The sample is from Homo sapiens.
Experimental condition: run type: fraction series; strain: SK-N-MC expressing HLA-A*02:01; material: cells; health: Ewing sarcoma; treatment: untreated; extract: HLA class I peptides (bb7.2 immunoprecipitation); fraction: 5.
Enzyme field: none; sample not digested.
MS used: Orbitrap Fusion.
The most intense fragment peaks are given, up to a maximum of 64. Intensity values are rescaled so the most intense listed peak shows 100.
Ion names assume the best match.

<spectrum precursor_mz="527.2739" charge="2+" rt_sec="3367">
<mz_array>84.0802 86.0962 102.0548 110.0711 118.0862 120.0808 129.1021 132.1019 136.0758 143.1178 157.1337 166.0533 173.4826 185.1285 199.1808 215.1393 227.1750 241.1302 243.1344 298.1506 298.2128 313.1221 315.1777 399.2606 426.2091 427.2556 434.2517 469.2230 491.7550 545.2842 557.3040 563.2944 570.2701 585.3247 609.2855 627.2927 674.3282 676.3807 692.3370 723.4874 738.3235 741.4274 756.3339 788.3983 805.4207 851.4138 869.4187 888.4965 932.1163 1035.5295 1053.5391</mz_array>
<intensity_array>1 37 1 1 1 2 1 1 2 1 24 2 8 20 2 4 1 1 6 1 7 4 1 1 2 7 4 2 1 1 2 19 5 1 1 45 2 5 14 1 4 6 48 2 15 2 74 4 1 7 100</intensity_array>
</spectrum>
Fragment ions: imm L/I 86.0962; imm E 102.0548; imm F 120.0808; a2 157.1337; y1 166.0533; b2 185.1285; int LL-28 199.1808; int LE-28 215.1393; int LL 227.1750; int LE 243.1344; b3 298.2128; y2 313.1221; int GTR 315.1777; a4 399.2606; y7-18^2 426.2091; b4 427.2556; y3 469.2230; y8^2 491.7550; y5-64 563.2944; y4 570.2701; b6 585.3247; y5-18 609.2855; y5 627.2927; y6-64 692.3370; y6-18 738.3235; b7 741.4274; y6 756.3339; y7-64 805.4207; y7-18 851.4138; y7 869.4187; b8 888.4965; parent 1053.5391
Proposed peptide: ALLEGTRFM(ox) (0.99)
Precursor error: +0.7 ppm
Matched intensity: 91%
Cleavages seen: 8 of 8
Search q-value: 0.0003
From protein: Adenosine 3'-phospho 5'-phosphosulfate transporter 1 (SLC35B2, Q8TB61)